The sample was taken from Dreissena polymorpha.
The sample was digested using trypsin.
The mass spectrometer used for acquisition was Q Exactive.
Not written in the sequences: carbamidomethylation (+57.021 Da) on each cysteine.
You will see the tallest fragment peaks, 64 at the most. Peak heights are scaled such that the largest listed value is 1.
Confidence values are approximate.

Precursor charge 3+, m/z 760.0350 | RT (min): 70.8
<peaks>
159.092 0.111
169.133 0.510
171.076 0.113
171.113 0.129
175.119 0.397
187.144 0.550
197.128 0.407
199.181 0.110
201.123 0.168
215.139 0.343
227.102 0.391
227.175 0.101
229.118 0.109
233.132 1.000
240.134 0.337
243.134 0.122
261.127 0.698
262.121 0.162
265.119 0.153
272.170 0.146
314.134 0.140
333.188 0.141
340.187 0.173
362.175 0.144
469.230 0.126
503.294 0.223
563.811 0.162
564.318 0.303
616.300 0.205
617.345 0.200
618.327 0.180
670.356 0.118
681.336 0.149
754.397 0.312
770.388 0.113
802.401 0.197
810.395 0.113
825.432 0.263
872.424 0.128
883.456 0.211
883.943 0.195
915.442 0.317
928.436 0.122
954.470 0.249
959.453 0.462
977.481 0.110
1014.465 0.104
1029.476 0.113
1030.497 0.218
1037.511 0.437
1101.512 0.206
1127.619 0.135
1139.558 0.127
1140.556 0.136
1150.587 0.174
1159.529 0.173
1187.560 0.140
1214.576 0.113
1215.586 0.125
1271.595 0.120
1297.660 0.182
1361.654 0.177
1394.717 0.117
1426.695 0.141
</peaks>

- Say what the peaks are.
    175.12 y1
  197.13 b2-CH4SO
  233.13 a2
  261.13 b2
  314.13 internal-SPE
  333.19 y3
  340.19 internal-PEL
  362.18 b3
  469.23 y9-NH3++
  503.29 y5
  616.30 internal-PELEF
  681.34 y12++
  754.40 y7
  802.40 y14++
  825.43 y8
  915.44 y16++
  954.47 y9
  1037.51 y10-CH4SO
  1101.51 y10
  1297.66 y12-CH4SO
  1361.65 y12

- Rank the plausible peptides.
  M(+15.99)LTSPELEFIM(+15.99)EAHNGISAR
P(correct): 0.99

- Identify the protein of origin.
  phosphoenolpyruvate mutase (DPMN_014775, A0A9D4N7Y8), residues 57 to 76.

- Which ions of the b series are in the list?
  b2 and b3.

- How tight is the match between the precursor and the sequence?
  theoretical_mz=760.0329; error=+2.7 ppm.